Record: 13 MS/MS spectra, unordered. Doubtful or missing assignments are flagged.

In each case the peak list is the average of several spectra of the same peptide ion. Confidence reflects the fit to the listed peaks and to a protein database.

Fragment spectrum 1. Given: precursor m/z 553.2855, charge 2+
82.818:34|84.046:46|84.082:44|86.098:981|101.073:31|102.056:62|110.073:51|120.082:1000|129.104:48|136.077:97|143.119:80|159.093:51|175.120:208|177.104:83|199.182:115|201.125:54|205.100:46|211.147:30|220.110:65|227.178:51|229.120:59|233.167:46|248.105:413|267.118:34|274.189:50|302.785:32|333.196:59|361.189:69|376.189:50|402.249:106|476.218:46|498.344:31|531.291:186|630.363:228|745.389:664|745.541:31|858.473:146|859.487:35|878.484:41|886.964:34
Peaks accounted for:
imm. E-H2O: 84.046
imm. L/I: 86.098
imm. Q: 101.073
imm. E: 102.056
imm. F: 120.082
y1: 175.120
int ID-CO: 201.125
a2: 220.110
int ID: 229.120
b2: 248.105
y2: 274.189
a3: 333.196
b3: 361.189
int FID: 376.189
y3: 402.249
b4: 476.218
y4: 531.291
y5: 630.363
y6: 745.389
y7: 858.473
y7 iso1: 859.487
Candidates, best first:
1. (carb)-GFIDVEQVR (prob. 0.99)
Bond coverage: 7 of 8

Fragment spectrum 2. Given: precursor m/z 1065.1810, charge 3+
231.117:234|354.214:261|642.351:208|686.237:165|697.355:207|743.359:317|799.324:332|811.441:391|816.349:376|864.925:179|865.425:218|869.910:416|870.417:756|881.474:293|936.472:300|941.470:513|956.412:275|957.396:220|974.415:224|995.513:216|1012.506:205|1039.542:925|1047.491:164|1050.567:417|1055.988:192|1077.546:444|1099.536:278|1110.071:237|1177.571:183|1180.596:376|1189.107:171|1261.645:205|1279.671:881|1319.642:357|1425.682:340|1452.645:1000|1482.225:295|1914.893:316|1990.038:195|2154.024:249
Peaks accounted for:
b6-NH3: 686.237
y7: 743.359
b7-NH3: 799.324
b7: 816.349
b9-H2O: 956.412
b9-NH3: 957.396
b9: 974.415
y10: 1039.542
y23-H2O 2+: 1180.596
y13-NH3: 1261.645
Candidates, best first:
1. GSEWENLSAPAK(cm)TEQTQPAAPAKPTSDIPN (prob. 0.60)
2. something unlisted (prob. 0.40)

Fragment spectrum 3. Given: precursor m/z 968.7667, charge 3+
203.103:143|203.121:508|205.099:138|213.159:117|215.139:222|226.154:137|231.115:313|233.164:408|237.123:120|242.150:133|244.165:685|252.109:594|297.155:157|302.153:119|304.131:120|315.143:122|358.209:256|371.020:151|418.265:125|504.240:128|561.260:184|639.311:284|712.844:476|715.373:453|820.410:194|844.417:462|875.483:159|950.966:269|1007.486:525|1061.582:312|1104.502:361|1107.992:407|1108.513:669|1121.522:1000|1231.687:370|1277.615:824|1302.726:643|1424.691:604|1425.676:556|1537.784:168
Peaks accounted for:
int FG: 205.099
int TL: 215.139
y2-H2O: 226.154
y4 2+: 237.123
y2: 244.165
y3: 358.209
y8 2+: 504.240
y9 2+: 561.260
y11 2+: 639.311
y12 2+: 712.844
y6: 715.373
y7: 844.417
y16 2+: 950.966
y8: 1007.486
y9-NH3: 1104.502
y9: 1121.522
y11: 1277.615
y12: 1424.691
y12 iso1: 1425.676
y13: 1537.784
Candidates, best first:
1. CSFIYTEGCDFTLFGVNYENKDNPK (prob. 0.90)
Bond coverage: 11 of 24

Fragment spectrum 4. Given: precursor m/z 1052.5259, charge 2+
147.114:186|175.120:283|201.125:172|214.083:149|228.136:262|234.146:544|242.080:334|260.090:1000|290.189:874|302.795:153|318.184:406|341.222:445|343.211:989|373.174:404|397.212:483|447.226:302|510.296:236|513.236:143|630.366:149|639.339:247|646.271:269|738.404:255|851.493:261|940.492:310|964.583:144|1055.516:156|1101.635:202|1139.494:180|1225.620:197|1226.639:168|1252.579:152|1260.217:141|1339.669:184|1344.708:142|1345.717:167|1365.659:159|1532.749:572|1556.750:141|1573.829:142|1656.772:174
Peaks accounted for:
y1: 147.114
y2: 234.146
y3: 397.212
y4: 510.296
y5: 639.339
y6: 738.404
y7: 851.493
y8: 964.583
y9: 1101.635
Candidates, best first:
1. (cm)-SDLSADINEHLIVELYSK (prob. 0.99)
Bond coverage: 9 of 17

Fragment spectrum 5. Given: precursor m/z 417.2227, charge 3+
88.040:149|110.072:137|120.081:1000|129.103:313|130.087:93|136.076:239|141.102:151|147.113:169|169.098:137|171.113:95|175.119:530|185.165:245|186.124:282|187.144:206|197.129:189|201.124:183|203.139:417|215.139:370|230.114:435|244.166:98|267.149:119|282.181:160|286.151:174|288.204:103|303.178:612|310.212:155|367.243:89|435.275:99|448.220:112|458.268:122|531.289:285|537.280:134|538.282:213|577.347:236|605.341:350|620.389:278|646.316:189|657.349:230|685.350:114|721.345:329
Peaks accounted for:
imm. D: 88.040
imm. F: 120.081
b2-H2O 2+: 141.102
b1: 171.113
y1: 175.119
b2-NH3: 282.181
y2-NH3: 286.151
y2: 303.178
y4: 531.289
y5: 646.316
Candidates, best first:
1. (cam)-IKFSADDIQR (prob. 0.95)
Bond coverage: 5 of 9

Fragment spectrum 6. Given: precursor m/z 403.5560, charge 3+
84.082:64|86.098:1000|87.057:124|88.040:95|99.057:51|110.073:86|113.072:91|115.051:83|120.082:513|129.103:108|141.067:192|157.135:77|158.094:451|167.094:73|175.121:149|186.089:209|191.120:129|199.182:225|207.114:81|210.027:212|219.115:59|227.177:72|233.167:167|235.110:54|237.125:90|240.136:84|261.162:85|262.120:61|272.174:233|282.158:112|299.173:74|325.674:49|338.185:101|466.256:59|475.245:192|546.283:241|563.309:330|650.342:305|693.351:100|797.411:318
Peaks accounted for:
imm. L/I: 86.098
a1: 87.057
imm. H: 110.073
imm. F: 120.082
a2: 158.094
y1: 175.121
b2: 186.089
int II-CO: 199.182
int FS-CO: 207.114
int II: 227.177
int IF-CO: 233.167
int FS: 235.110
int IF: 261.162
y2: 272.174
y4 2+: 282.158
b3: 299.173
y5 2+: 325.674
y3: 466.256
y4-NH3: 546.283
y4: 563.309
y5: 650.342
y6: 797.411
Candidates, best first:
1. NAIIFSPH(cam)PR (prob. 0.99)
Bond coverage: 8 of 9

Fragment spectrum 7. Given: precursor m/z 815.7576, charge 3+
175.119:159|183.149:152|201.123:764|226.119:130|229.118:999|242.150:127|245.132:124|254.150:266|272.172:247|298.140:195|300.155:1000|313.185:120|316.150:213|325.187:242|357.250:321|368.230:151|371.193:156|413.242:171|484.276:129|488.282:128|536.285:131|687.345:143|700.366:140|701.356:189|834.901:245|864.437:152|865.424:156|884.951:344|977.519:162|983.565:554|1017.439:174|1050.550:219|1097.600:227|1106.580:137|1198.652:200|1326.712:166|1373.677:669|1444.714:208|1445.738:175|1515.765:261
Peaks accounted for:
a2: 201.123
b2: 229.118
int VAA: 242.150
int PGV: 254.150
b3: 300.155
int PGVA: 325.187
y3: 357.250
b4: 413.242
b5: 484.276
Candidates, best first:
1. DLALAYSPGVAAPC(diox)LEIEKDPLK (prob. 0.60)
2. something unlisted (prob. 0.40)

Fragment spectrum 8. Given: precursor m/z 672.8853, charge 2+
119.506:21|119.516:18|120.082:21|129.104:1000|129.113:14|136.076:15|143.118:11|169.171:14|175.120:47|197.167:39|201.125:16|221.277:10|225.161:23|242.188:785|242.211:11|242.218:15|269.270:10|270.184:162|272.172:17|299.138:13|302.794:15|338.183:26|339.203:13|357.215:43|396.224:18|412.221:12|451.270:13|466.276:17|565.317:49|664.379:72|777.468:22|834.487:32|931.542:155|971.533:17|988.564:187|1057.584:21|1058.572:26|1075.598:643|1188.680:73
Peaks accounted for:
a1: 129.104
imm. R: 129.113
imm. Y: 136.076
y1: 175.120
int LS: 201.125
a2: 242.188
b2: 270.184
int SGPG: 299.138
y2: 338.183
b3-H2O: 339.203
b3: 357.215
b4-H2O: 396.224
y3: 451.270
y8 2+: 466.276
y4: 565.317
y5: 664.379
y6: 777.468
y7: 834.487
y8: 931.542
y9-NH3: 971.533
y9: 988.564
y10-H2O: 1057.584
y10-NH3: 1058.572
y10: 1075.598
y11: 1188.680
Candidates, best first:
1. (cam)-VLSGPGLVNLYR (prob. 0.99)
Bond coverage: 11 of 11

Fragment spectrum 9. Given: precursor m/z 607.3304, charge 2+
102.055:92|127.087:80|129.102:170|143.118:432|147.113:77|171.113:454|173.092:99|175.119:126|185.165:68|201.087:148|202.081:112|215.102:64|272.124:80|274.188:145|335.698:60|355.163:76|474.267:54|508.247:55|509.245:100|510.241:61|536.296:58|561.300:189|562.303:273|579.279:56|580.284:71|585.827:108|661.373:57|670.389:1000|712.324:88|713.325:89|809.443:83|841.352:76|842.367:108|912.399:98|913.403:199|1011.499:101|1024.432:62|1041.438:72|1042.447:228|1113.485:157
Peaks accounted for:
imm. E: 102.055
y1: 175.119
b2: 215.102
b3: 272.124
y2: 274.188
y6 2+: 335.698
y4: 474.267
y6: 670.389
Candidates, best first:
1. VDGT(carb)KPVAEVR (prob. 0.99)
Bond coverage: 6 of 10

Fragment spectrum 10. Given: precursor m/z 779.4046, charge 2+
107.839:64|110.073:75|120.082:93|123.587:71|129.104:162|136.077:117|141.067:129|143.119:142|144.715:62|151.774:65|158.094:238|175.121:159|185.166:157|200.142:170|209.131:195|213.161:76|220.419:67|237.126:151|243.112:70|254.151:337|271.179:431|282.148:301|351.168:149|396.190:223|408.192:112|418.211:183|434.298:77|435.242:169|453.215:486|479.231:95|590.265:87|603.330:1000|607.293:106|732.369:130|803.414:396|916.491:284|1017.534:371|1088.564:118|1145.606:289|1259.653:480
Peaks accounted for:
imm. Y: 136.077
a1: 158.094
y1: 175.121
int NGA: 243.112
a2: 271.179
b2-NH3: 282.148
b3-NH3: 396.190
y3-NH3: 418.211
y3: 435.242
b4-NH3: 453.215
y5: 603.330
y6: 732.369
y7: 803.414
y8: 916.491
y9: 1017.534
y10: 1088.564
y11: 1145.606
y12: 1259.653
Candidates, best first:
1. (cam)-QLNGATIAEPAPYR (prob. 0.99)
Bond coverage: 10 of 13

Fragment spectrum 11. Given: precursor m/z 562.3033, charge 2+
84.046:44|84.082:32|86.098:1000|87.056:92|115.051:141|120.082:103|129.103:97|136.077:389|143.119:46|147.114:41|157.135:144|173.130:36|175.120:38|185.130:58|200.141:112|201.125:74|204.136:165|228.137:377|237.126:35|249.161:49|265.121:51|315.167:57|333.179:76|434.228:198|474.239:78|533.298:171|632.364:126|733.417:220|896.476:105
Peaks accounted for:
imm. E-H2O: 84.046
imm. K-NH3: 84.082
imm. L/I: 86.098
a1: 87.056
b1: 115.051
y1-H2O: 129.103
imm. Y: 136.077
y1: 147.114
int TV-CO: 173.130
a2: 200.141
int TV: 201.125
y2: 204.136
b2: 228.137
int YT-CO: 237.126
int YT: 265.121
y3-H2O: 315.167
y3: 333.179
y4: 434.228
b4-H2O: 474.239
y5: 533.298
y6: 632.364
y7: 733.417
y8: 896.476
Candidates, best first:
1. (carb)-ALYTVVTEGK (prob. 0.99)
Bond coverage: 9 of 9

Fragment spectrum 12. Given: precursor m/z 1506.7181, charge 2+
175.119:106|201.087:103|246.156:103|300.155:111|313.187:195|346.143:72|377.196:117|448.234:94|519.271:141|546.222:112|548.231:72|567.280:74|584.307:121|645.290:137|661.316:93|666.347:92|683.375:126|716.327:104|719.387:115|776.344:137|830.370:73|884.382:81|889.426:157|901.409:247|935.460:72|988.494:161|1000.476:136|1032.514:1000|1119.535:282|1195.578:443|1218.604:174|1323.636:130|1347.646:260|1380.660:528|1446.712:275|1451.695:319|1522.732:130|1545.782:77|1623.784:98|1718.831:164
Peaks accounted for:
y1: 175.119
int AE: 201.087
y2: 246.156
y3: 377.196
y4: 448.234
y5: 519.271
y7: 719.387
y9: 935.460
y10: 1032.514
y11: 1195.578
y12: 1323.636
y13: 1380.660
y14: 1451.695
y15: 1522.732
y16: 1623.784
Candidates, best first:
1. AVLDGTDAVM(ox)LSAETAAGQYPSETVAAMAR (prob. 0.90)
Bond coverage: 14 of 29

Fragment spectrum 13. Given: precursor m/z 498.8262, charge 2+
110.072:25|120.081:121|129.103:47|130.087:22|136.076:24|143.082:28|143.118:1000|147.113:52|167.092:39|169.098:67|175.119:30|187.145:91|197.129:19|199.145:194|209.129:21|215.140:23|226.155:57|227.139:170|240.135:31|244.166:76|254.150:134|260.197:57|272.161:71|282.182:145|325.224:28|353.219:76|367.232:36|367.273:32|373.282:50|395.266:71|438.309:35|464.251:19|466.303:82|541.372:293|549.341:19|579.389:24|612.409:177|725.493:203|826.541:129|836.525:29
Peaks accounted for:
y1-H2O: 129.103
y1-NH3: 130.087
a1: 143.118
y1: 147.113
int AP: 169.098
int TI-CO: 187.145
int TI-H2O: 197.129
int TI: 215.140
int APA: 240.135
a2: 244.166
b2-H2O: 254.150
y2: 260.197
b2: 272.161
int IAP: 282.182
int IAPA: 353.219
b3-H2O: 367.232
y3: 373.282
int PALL: 395.266
y5: 541.372
y6: 612.409
y7: 725.493
y8: 826.541
Candidates, best first:
1. (cam)-LTIAPALLK (prob. 0.99)
Bond coverage: 7 of 8

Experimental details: Sampled organism(s): Escherichia coli. Fragmentation by HCD.